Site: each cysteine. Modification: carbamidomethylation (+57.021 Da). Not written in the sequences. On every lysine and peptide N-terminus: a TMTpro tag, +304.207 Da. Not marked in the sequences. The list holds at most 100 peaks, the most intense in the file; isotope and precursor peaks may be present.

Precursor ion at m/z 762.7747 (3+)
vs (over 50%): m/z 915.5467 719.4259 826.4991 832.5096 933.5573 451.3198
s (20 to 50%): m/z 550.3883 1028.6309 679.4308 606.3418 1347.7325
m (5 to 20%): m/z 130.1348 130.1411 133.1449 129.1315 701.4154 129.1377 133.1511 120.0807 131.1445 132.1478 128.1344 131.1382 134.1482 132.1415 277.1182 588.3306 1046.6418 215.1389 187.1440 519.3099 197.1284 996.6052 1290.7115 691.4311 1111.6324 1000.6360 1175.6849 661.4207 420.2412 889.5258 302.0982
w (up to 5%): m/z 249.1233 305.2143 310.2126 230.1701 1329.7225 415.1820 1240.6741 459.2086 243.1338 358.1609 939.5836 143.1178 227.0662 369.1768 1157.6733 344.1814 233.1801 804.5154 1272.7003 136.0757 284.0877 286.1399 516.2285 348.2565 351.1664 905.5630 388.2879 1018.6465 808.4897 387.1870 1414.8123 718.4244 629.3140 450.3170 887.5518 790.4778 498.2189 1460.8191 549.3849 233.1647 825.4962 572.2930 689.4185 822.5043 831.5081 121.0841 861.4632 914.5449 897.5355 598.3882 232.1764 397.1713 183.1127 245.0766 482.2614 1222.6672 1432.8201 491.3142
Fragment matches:
451.3198: y_1 +K
550.3883: y_2 +V
679.4308: y_3 +E
826.4991: y_4 +F
939.5836: y_5 +I
996.6052: y_6 +G
1111.6324: y_7 +D
1240.6741: y_8 +E
420.2412: b_1 +D
519.3099: b_2 +V
606.3418: b_3 +S
719.4259: b_4 +I
832.5096: b_5 +L
933.5573: b_6 +T
1046.6418: b_7 +I
1175.6849: b_8 +E
1290.7115: b_9 +D
1347.7325: b_10 +G
1460.8191: b_11 +I
661.4207: y_3-H2O
808.4897: y_4-H2O
1222.6672: y_8-H2O
588.3306: b_3-H2O
701.4154: b_4-H2O
915.5467: b_6-H2O
1028.6309: b_7-H2O
1157.6733: b_8-H2O
1272.7003: b_9-H2O
1329.7225: b_10-H2O
491.3142: a_2
691.4311: a_4
804.5154: a_5
905.5630: a_6
1018.6465: a_7
1432.8201: a_11
187.1440: int. LT-CO
197.1284: int. LT-H2O
215.1389: int. LT
227.0662: int. ED-H2O
243.1338: int. IE
245.0766: int. ED
249.1233: int. FE-CO
277.1182: int. FE
284.0877: int. EDG-H2O
286.1399: int. DGI
302.0982: int. EDG
344.1814: int. TIE
358.1609: int. IED
415.1820: int. IEDG
459.2086: int. TIED
120.0807: immonium F
305.2143: tag ion
128.1344: reporter
129.1315: reporter
129.1377: reporter
130.1348: reporter
130.1411: reporter
131.1382: reporter
131.1445: reporter
132.1415: reporter
132.1478: reporter
133.1449: reporter
133.1511: reporter
134.1482: reporter
121.0841: immonium F 13C
Top hit: DVSILTIEDGIFEVK (confidence 0.99)
Monoisotopic mass: 2285.3016 Da
Error: +0.3 ppm
Backbone bonds with an ion: 14 of 14
Observed mass: 2285.302 Da
Peptide ends: one end was not made by the enzyme
Stretches of unproven order: none

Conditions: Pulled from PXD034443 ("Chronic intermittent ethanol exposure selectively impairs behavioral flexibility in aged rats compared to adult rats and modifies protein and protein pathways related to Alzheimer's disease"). The sample material stems from Rattus norvegicus. The sample: material: hippocampus; time: aged (70 weeks old at start); tmt mix: ethanol gavage and water gavage rats; fraction: 1. The sample was digested using trypsin. Instrument | Q Exactive HF.